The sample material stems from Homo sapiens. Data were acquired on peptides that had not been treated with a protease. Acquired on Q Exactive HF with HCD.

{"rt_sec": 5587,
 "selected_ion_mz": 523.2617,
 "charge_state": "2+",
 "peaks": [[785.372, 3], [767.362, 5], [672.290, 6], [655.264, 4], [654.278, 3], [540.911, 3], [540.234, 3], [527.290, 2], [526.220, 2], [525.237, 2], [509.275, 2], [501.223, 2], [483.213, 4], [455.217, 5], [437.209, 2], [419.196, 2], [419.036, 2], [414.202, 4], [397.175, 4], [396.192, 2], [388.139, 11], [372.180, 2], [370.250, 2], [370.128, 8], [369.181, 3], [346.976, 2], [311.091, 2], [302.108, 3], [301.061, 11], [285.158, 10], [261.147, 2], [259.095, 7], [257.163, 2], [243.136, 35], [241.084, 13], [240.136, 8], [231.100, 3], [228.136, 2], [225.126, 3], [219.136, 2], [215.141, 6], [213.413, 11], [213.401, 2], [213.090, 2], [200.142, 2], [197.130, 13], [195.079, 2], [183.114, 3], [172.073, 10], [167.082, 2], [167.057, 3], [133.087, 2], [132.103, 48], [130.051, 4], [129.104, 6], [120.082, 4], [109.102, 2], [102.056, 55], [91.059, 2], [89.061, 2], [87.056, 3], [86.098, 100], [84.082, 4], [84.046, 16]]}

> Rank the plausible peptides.
1. EEEIGNLEL [99%]

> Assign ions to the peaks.
132.103,y1
261.147,y2
259.095,b2
388.139,b3
501.223,b4
672.290,b6
785.372,b7
243.136,y2-18
527.290,y5-18
241.084,b2-18
370.128,b3-18
483.213,b4-18
540.234,b5-18
654.278,b6-18
655.264,b6-17
767.362,b7-18
102.056,a1
231.100,a2
172.073,GN internal
200.142,NL-28 internal
228.136,NL internal
285.158,IGN internal
372.180,EEI internal
414.202,EIGN internal
84.046,imm E-18
86.098,imm L/I
87.056,imm N